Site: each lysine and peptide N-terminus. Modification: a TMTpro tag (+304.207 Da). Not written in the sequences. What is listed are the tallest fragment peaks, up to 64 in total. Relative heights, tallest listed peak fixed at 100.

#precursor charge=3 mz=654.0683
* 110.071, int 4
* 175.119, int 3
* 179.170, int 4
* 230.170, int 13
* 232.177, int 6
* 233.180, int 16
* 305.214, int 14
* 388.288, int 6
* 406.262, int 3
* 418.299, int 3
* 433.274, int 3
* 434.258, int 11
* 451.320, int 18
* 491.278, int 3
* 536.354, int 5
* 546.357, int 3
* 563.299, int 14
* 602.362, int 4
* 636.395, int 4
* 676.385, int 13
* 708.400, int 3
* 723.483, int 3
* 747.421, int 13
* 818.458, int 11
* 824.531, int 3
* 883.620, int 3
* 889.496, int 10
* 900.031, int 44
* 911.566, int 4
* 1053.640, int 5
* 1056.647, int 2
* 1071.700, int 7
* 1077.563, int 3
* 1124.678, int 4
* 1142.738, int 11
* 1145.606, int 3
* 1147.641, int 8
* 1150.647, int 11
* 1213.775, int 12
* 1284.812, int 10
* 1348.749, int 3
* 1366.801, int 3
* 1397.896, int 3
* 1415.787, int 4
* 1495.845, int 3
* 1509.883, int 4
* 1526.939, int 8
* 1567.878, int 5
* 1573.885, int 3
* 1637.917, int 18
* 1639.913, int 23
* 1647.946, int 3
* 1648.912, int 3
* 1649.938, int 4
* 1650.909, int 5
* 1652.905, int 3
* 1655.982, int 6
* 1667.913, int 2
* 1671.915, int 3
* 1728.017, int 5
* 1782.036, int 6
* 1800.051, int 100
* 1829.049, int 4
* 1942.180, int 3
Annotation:
305.214 whole tag
406.262 a1
434.258 b1
451.320 y1
536.354 y4++
563.299 b2
676.385 b3
747.421 b4
818.458 b5
883.620 y2
889.496 b6
1071.700 y4
1142.738 y5
1213.775 y6
1284.812 y7
1397.896 y8
1509.883 b9
1526.939 y9
Assignment: EEIAAASTKK
Conf.: 0.99
Other candidates: none close
Mods: only the fixed ones; Calculated mass: 1959.1822 Da; Precursor error: +0.4 ppm; Intensity explained: 31%; Cleavages seen: 8 of 9; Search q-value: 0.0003; Protein match: Triadin (Trdn, E9Q9K5)

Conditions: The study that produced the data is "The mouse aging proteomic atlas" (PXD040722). organism=Mus musculus. Proteins were digested with trypsin. Data acquired on Orbitrap Fusion Lumos.